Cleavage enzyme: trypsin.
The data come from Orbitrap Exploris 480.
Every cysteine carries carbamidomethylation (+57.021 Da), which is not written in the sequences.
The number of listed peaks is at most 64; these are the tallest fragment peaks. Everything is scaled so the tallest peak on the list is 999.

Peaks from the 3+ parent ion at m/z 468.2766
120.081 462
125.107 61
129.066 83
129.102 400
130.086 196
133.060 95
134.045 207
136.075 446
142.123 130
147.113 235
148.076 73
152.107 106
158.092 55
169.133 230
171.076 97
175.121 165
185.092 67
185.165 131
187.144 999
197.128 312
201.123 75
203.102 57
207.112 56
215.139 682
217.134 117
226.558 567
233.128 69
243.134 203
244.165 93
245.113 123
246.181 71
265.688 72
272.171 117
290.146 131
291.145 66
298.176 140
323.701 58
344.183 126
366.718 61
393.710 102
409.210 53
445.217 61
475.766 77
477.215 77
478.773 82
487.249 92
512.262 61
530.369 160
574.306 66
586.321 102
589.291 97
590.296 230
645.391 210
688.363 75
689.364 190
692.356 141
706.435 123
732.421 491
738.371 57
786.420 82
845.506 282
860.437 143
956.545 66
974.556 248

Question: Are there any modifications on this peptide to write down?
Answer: Yes, the peptide has deamidation on N8.

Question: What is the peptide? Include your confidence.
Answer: LTTLELSN[Deamidated]GKVVK (0.99)

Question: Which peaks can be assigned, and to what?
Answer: a2 = 187.144, b2 = 215.139, y7 = 732.421, y1-H2O = 129.102, b2-H2O = 197.128, y8 = 845.506, y9 = 974.556, y1 = 147.113, y6 = 645.391, internal LE = 243.134, y1-NH3 = 130.086, y5 = 530.369, b3-H2O = 298.176, internal TLE = 344.183, y11-NH3++ = 586.321, y9-H2O++ = 478.773, internal LS = 201.123, y5++ = 265.688, y2 = 246.181, internal TT-H2O = 185.092, y9-H2O = 956.545, y7++ = 366.718, internal TT = 203.102

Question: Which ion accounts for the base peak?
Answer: The annotation at m/z 187.144 is a2, which stands for the first 2 residues (LT), charge 1+, minus CO.

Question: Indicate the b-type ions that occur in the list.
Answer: b2.